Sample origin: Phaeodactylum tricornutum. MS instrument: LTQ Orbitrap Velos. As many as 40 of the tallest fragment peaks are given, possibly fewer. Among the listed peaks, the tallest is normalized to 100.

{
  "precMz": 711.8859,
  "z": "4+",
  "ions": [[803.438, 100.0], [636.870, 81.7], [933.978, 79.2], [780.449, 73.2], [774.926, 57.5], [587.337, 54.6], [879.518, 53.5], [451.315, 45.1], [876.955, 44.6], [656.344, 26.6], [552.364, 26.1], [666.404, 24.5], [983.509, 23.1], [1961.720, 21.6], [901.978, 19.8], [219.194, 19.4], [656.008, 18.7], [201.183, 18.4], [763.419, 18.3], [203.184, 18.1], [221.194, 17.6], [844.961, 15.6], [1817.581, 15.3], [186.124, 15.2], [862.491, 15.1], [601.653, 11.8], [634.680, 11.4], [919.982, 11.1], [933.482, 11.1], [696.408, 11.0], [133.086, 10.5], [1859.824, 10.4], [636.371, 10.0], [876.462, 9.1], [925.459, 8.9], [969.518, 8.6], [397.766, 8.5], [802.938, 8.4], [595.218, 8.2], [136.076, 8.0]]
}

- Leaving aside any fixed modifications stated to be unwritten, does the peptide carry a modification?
  Yes, specifically an iTRAQ 8-plex tag on the N-terminus, an iTRAQ 8-plex tag on K2, oxidation on M10 and an iTRAQ 8-plex tag on K17.

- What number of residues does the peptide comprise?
  It contains 17 residues.

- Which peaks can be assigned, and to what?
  {"y_1": 451.315, "y_2": 552.364, "y_3": 666.404, "y_4": 780.449, "y_5": 879.518, "b_2^2": 397.766, "b_5^2": 587.337, "b_6^2": 636.870, "b_8^2": 774.926, "b_9^2": 803.438, "b_10^2": 876.955, "b_11^2": 933.978, "b_12^2": 983.509, "y_4-NH3": 763.419, "y_5-NH3": 862.491, "b_11-NH3^2": 925.459, "imm Y": 136.076}

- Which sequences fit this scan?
  * (itraq8)-GK(itraq8)YSEVFEGM(ox)NVVNNTK(itraq8) - 99%